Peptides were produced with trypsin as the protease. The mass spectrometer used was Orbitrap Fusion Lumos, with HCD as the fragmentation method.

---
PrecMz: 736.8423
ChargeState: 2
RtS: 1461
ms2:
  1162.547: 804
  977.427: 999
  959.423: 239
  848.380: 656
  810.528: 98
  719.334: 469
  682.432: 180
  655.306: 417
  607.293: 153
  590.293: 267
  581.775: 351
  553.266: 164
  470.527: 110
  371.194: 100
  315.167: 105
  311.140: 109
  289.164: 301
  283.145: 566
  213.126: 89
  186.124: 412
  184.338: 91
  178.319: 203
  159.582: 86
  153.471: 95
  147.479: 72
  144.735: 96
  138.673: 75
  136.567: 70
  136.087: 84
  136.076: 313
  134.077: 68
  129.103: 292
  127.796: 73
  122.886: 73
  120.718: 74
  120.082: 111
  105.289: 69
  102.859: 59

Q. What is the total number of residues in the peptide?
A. It contains 12 residues.

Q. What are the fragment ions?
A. [(289.16, "y2 +NR"), (590.29, "y5 +TAE"), (719.33, "y6 +E"), (848.38, "y7 +E"), (977.43, "y8 +E"), (553.27, "y9(2+) +K"), (1162.55, "y10 +G"), (581.78, "y10(2+)"), (655.31, "y11(2+) +F"), (311.14, "b2 +YF"), (959.42, "y8-H2O"), (607.29, "b5-H2O"), (283.15, "a2"), (186.12, "int GK"), (315.17, "int GKE"), (120.08, "F immonium"), (136.08, "Y immonium")]

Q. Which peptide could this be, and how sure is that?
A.
1. YFGKEEETAENR, 99%

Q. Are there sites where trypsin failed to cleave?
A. The peptide has 1, after K4.

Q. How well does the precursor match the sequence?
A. The calculated m/z is 736.8362, so the error is +8.2 ppm.

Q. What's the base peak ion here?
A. m/z 977.427: y8, the last 8 residues (EEETAENR), charge 1+.